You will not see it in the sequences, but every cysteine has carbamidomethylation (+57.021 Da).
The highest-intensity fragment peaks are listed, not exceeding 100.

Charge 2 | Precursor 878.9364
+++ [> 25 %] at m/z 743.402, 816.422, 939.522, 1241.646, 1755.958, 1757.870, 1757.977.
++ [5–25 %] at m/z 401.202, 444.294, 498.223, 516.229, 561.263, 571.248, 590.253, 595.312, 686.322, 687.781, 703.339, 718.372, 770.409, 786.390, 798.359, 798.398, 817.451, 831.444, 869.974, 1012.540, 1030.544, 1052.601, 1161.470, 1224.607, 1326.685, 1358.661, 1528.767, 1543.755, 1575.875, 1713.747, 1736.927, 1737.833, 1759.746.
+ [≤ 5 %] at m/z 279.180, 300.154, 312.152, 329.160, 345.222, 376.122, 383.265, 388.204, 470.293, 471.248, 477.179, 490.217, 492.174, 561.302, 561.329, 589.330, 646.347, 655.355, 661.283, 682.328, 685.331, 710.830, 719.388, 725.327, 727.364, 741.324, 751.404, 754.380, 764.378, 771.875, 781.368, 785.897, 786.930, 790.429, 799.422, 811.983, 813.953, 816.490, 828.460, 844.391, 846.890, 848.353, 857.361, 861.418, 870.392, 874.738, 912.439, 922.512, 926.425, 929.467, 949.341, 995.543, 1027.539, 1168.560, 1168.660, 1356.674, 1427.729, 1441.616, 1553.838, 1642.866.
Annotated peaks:
300.154,b3
401.202,b4
498.223,b5-H2O
516.229,b5
589.330,y5
718.372,y6
785.897,y14(2+)
798.359,b8
831.444,y7
926.425,b9
1012.540,y9-H2O
1030.544,y9
1168.560,b11
1224.607,y11-NH3
1241.646,y11
1356.674,y12
Top hit: DALTDPNAQLEELATR
Confidence: 0.99
Explained intensity: 18%

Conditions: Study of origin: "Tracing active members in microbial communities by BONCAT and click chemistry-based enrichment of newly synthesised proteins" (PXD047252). Species in the dataset: Saccharomyces cerevisiae and Escherichia coli str. K-12 substr. W3110. The enzyme used for digestion was trypsin. Instrument of acquisition: Bruker Daltonics timsTOF series.